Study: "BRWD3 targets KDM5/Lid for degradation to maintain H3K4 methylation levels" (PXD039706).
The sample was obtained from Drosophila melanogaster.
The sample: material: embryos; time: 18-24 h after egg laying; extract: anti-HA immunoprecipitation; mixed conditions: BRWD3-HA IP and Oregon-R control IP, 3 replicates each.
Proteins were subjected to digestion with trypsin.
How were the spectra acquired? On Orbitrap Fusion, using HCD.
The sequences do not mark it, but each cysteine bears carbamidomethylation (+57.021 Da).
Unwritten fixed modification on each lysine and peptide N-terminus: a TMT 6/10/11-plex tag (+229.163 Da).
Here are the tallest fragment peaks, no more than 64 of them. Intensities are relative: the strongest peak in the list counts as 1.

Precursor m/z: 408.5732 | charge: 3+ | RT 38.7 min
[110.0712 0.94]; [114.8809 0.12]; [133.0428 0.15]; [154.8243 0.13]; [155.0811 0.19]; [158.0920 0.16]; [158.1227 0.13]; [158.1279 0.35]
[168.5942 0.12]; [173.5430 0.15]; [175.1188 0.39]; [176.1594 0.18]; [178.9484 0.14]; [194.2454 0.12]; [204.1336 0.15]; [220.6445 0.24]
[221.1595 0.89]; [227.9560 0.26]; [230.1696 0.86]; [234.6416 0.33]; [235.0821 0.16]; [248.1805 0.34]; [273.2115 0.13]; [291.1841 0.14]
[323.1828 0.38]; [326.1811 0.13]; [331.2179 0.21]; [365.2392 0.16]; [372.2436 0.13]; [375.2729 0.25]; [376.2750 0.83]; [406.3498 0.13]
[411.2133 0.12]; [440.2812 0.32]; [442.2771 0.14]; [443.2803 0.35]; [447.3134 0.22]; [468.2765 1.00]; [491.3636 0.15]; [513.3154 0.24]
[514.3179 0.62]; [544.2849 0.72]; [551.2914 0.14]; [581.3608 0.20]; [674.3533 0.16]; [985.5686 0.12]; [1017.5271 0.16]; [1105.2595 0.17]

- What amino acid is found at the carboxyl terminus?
  Arginine [R].

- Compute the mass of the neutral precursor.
  1222.698 Da; that is (m/z − 1.00728) times 3.

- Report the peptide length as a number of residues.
  Residue count: 9.

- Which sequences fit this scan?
  THLVPGTNR
How sure: 95%

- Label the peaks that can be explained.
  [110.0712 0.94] imm H; [114.8809 0.12] none; [133.0428 0.15] none; [154.8243 0.13] none; [155.0811 0.19] none; [158.0920 0.16] y1-NH3; [158.1227 0.13] none; [158.1279 0.35] none
[168.5942 0.12] none; [173.5430 0.15] none; [175.1188 0.39] y1; [176.1594 0.18] none; [178.9484 0.14] none; [194.2454 0.12] none; [204.1336 0.15] none; [220.6445 0.24] none
[221.1595 0.89] none; [227.9560 0.26] none; [230.1696 0.86] intact tag; [234.6416 0.33] b2 2+; [235.0821 0.16] none; [248.1805 0.34] none; [273.2115 0.13] none; [291.1841 0.14] b3 2+
[323.1828 0.38] none; [326.1811 0.13] none; [331.2179 0.21] b1; [365.2392 0.16] none; [372.2436 0.13] none; [375.2729 0.25] none; [376.2750 0.83] none; [406.3498 0.13] none
[411.2133 0.12] none; [440.2812 0.32] a2; [442.2771 0.14] none; [443.2803 0.35] none; [447.3134 0.22] none; [468.2765 1.00] b2; [491.3636 0.15] none; [513.3154 0.24] none
[514.3179 0.62] none; [544.2849 0.72] y5; [551.2914 0.14] none; [581.3608 0.20] b3; [674.3533 0.16] none; [985.5686 0.12] none; [1017.5271 0.16] none; [1105.2595 0.17] none

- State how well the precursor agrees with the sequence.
  Theoretical m/z 408.5734; mass error -0.6 ppm.